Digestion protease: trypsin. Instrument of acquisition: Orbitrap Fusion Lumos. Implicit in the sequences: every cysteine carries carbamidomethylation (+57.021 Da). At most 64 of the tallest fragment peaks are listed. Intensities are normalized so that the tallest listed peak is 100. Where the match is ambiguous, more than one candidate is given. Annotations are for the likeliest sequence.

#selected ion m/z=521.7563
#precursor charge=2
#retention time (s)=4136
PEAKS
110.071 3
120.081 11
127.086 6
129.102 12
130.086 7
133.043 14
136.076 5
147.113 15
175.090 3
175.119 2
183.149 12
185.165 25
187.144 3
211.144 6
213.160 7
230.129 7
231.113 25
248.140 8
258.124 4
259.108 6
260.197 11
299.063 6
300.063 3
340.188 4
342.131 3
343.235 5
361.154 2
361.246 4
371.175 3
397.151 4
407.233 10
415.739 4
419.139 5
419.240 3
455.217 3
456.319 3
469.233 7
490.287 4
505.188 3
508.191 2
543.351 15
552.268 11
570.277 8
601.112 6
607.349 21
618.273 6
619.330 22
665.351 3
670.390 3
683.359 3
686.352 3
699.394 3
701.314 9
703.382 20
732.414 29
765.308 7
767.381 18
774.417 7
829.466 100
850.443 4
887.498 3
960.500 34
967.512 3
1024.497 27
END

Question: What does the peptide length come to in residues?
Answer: Length: 8 residues.

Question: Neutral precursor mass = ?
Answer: 1041.498 Da, found by subtracting 1.00728 from the m/z and multiplying the difference by 2.

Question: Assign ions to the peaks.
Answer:
- 147.113: y1 +K
- 260.197: y2 +L
- 407.233: y3 +M[Oxidation]
- 607.349: y5 +SL
- 767.381: y6 +C
- 129.102: y1-H2O
- 130.086: y1-NH3
- 343.235: y3-CH4SO
- 456.319: y4-CH4SO
- 543.351: y5-CH4SO
- 703.382: y6-CH4SO
- 258.124: b2-H2O
- 259.108: b2-NH3
- 419.139: b3-NH3
- 505.188: b4-H2O
- 618.273: b5-H2O
- 765.308: b6-H2O
- 248.140: a2
- 361.154: CSL internal
- 508.191: CSLM[Oxidation] internal
- 120.081: Imm-F
- 133.043: Imm-C(cam)

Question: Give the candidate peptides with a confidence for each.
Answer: QFCSLM[Oxidation]LK - confident, 99%
Further peaks fit a co-eluting peptide: LVPLEETIK (2+), giving b2 213.160, y3 361.246, y4 490.287, y5 619.330, y6 732.414, y7 829.466